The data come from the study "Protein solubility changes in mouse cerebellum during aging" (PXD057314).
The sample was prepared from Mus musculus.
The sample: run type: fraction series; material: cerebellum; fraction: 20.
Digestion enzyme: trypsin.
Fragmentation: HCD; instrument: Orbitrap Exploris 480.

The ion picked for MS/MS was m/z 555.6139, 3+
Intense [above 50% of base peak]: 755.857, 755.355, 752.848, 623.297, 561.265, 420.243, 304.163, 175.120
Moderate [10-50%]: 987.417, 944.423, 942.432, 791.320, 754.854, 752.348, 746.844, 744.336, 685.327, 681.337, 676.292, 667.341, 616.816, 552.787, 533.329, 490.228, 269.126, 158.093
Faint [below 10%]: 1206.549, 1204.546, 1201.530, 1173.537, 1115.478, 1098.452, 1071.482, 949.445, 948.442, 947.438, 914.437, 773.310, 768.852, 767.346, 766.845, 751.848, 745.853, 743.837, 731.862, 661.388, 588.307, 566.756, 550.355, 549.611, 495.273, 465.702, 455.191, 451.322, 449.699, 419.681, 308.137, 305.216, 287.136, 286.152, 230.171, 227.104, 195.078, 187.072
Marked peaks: 158.093 [y1-NH3] | 175.120 [y1] | 187.072 [DA internal] | 286.152 [y2-H2O] | 287.136 [y2-NH3] | 304.163 [y2] | 305.216 [tag ion] | 420.243 [b1] | 465.702 [y8-NH3^2] | 490.228 [y4] | 495.273 [b6^2] | 533.329 [b2] | 549.611 [p-H2O^3] | 552.787 [b7^2] | 561.265 [y5] | 566.756 [y10^2] | 588.307 [b8^2] | 616.816 [b9^2] | 623.297 [y11^2] | 661.388 [b3] | 676.292 [y6] | 681.337 [b10^2] | 745.853 [b11^2] | 773.310 [y7-H2O] | 791.320 [y7] | 987.417 [y9-NH3] | 1115.478 [y10-NH3]
Best candidate: [+304.2071]-DLQGRDDAGEER, probability 99%
Chemical formula: C60[13C]7H110N20[15N]2O27
Share of listed intensity explained: 59%
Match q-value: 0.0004
From protein: Myosin-14 (Myh14, Q6URW6)
Organism: Mus musculus